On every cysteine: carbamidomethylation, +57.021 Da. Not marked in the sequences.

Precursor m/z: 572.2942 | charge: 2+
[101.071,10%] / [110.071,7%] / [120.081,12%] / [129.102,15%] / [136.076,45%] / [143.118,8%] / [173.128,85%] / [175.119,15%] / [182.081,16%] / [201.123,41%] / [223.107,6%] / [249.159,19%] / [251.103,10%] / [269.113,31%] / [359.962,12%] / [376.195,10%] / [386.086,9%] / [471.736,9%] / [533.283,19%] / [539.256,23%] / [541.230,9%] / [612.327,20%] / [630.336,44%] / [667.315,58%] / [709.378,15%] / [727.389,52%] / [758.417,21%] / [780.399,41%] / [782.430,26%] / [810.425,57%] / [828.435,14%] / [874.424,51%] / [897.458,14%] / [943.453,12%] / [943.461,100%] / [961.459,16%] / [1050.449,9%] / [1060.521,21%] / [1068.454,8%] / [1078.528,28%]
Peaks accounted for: 175.119 [y1 +R]; 376.195 [y3 +SN]; 539.256 [y4 +Y]; 667.315 [y5 +Q]; 780.399 [y6 +I]; 943.461 [y7 +Y]; 201.123 [b2 +TV]; 173.128 [a2]; 223.107 [int(YS-CO)]; 251.103 [int(YS)]; 101.071 [imm. Q]; 136.076 [imm. Y]
Candidate sequences:
1. TVYIQYSNR (low, 50%)
2. TVYLQYSNR (low, 50%)
Neutral mass: 1142.574 Da

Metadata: Source species: Nicotiana benthamiana. Conditions of this sample: material: leaf nuclear fractions and isolated Cajal bodies; extract: fluorescence-activated sorted nuclei and particles, crosslink reversed; method: label-free, Orbitrap Exploris 480, top20 HCD; pooled peak list. For digestion, trypsin was used. Peaks come from MaxQuant's processed lists, in which most multiply charged fragments are given as 1+.